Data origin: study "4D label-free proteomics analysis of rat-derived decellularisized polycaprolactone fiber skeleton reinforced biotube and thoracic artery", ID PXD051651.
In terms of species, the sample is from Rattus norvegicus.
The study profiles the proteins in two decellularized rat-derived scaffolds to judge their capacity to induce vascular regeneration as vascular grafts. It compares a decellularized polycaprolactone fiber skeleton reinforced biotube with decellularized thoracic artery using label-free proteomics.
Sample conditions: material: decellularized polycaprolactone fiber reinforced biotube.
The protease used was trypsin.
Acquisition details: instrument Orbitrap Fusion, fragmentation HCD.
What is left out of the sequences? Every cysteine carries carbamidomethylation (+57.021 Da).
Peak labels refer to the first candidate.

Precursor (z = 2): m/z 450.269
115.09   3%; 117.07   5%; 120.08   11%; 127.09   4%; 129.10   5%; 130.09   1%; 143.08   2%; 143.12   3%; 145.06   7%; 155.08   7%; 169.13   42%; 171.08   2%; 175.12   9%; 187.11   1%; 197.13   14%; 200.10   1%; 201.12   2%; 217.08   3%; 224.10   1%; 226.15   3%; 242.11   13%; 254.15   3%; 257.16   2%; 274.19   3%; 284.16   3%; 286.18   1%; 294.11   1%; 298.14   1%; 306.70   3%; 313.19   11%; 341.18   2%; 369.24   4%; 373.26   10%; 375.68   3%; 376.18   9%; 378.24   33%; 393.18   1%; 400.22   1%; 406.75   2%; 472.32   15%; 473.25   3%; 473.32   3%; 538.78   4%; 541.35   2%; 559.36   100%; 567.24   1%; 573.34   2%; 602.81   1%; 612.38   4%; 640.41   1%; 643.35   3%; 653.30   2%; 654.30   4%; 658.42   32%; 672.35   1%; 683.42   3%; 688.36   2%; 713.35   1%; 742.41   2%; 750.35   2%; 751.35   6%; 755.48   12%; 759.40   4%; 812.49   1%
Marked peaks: {"117.07": "a2", "127.09": "int(GP-CO)", "145.06": "b2", "155.08": "int(GP)", "169.13": "int(PV-CO)", "175.12": "y1", "187.11": "int(VS)", "197.13": "int(PV)", "224.10": "b3-H2O", "242.11": "b3", "254.15": "int(GPV)", "257.16": "y2-NH3", "274.19": "y2", "284.16": "int(PVS)", "286.18": "int(VSV)", "313.19": "a4", "341.18": "b4", "369.24": "y7-H2O++", "373.26": "y3", "378.24": "y7++", "406.75": "y8++", "472.32": "y4", "541.35": "y5-H2O", "559.36": "y5", "640.41": "y6-H2O", "658.42": "y6", "755.48": "y7", "812.49": "y8"}
Best match: SGPVSVVVR (secure)
Modified residues: none | Molecular formula: C39H70N12O12 | Intensity explained: 77% | Taxon: Rattus norvegicus | Order taken from the database: none